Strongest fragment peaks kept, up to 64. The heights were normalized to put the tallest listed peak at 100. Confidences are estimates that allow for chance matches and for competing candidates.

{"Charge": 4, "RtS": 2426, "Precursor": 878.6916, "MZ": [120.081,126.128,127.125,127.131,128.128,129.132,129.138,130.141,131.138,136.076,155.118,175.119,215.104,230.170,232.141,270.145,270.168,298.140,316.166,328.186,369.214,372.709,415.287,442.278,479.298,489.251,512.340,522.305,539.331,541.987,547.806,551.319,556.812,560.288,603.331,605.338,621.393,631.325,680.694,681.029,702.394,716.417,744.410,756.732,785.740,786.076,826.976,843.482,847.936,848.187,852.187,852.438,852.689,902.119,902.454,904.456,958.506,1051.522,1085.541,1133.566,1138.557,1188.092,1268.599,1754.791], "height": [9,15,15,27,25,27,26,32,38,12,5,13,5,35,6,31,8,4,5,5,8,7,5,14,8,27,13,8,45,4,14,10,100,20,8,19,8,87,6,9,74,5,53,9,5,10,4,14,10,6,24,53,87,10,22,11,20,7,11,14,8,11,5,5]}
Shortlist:
1) KFLKSGDAAIVDMVPGKPMC(cam)VESFSDYPPLGR | 90%
Elemental formula: C157H247N39O46S3; Monoisotopic mass: 3510.7350 Da; Mass error: +0.7 ppm; Intensity explained: 18%; Observed mass: 3510.737 Da; Residues whose order the peaks leave open: K1-K17, P18-E22, S25-D26, P29-L30
Fragment annotation: imm. F at 120.08; imm. Y at 136.08; y_1 at 175.12; y_2 at 232.14; y_5^2 at 270.17; y_4 at 442.28; y_5-17 at 522.31; y_5 at 539.33; y_6 at 702.39; y_8 at 904.46; y_9 at 1051.52; y_10 at 1138.56; y_15 at 1754.79

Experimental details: Origin (species): Homo sapiens. Experimental condition: strain: U1810; material: lung cancer cell line cells; time: 32 h after transfection; method: TMT-10plex, HiRIEF, Q Exactive. The method of fragmentation was HCD.